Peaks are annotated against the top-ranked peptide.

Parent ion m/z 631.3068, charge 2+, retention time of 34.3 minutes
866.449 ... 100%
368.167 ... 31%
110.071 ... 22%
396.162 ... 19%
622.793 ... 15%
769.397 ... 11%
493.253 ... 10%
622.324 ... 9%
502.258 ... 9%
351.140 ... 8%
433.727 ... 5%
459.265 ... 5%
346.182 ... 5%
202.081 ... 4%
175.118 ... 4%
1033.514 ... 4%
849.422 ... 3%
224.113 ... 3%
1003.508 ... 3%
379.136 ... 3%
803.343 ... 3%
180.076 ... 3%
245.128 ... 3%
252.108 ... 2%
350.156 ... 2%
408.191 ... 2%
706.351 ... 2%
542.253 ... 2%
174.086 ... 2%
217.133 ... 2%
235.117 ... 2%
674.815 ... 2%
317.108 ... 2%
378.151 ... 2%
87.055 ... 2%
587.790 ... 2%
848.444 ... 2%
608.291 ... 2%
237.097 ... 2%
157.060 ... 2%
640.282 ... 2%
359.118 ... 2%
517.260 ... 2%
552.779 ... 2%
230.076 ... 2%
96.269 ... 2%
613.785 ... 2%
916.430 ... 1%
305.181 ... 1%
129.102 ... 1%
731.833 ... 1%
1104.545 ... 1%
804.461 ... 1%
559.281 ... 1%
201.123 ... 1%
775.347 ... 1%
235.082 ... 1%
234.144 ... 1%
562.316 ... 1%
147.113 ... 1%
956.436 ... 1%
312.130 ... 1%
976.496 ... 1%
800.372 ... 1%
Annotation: N immonium (87.055), H immonium (110.071), y1 (175.118), int. PF-CO (217.133), int. NH-CO (224.113), int. HP (235.117), int. PF (245.128), int. NH (252.108), b6-NH3^2+ (312.130), y3 (346.182), a4 (368.167), b4-H2O (378.151), b4-NH3 (379.136), b4 (396.162), int. PFY (408.191), y7^2+ (433.727), y4 (459.265), y8^2+ (502.258), y9^2+ (559.281), y10^2+ (587.790), y5 (622.324), precursor-NH3^2+ (622.793), b6 (640.282), y6 (769.397), a7 (775.347), b7 (803.343), y7-NH3 (849.422), y7 (866.449), b8 (916.430), y8 (1003.508)
Putative peptide: SGNHPFYLGNR
Conf.: 99%
Could also be: -
Formula: C56H80N18O16
Precursor error: -0.7 ppm
Share of listed intensity explained: 79%
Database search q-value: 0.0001
Taxon: Arabidopsis thaliana
Measured neutral mass: 1260.599 Da
Termini: one end was not made by the enzyme
Order taken from the database: G9-N10

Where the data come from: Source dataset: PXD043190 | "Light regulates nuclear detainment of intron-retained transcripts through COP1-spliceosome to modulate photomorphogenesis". Derived from Arabidopsis thaliana. Recorded for this sample: genotype: DCS1 overexpression (YFP tag); treatment: immunoprecipitation bait DCS1 (YFP tag). Proteins were cut into peptides with trypsin. Fragmentation by HCD; spectra measured on Orbitrap Fusion.